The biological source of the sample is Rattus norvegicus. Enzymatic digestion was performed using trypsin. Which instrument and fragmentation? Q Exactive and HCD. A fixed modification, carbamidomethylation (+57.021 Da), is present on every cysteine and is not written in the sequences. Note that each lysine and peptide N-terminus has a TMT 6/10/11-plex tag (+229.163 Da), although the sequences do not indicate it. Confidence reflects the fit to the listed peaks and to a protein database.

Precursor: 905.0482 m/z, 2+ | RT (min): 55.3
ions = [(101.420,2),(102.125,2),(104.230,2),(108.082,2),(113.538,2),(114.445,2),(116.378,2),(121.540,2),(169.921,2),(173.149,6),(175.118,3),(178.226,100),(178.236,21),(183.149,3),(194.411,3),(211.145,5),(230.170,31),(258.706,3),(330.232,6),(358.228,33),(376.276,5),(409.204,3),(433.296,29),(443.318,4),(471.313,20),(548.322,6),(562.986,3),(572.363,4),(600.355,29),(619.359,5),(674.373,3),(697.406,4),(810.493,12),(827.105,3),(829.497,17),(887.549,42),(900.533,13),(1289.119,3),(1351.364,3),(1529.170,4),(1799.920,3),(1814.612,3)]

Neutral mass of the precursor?
Neutral mass = 2 × (m/z − 1.00728) = 1808.082 Da.

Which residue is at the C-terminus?
Residue: lysine (K).

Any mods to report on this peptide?
No, there is none to report.

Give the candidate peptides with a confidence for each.
QLEPLVAPLADGK
Confidence: 0.99

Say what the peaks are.
376.276	y1
433.296	y2
548.322	y3
619.359	y4
829.497	y6
900.533	y7
358.228	b1
471.313	b2
600.355	b3
697.406	b4
810.493	b5
330.232	a1
443.318	a2
572.363	a3
183.149	internal-PL-CO
211.145	internal-PL
230.170	intact tag

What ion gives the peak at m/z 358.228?
m/z: 358.228 | Ion: b1 | Description: the first residue (Q), charge 1+

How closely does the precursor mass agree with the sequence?
The mass error is +0.3 ppm, as the calculated m/z is 905.0479.

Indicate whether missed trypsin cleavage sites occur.
No, none.

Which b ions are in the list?
b1, b2, b3, b4 and b5.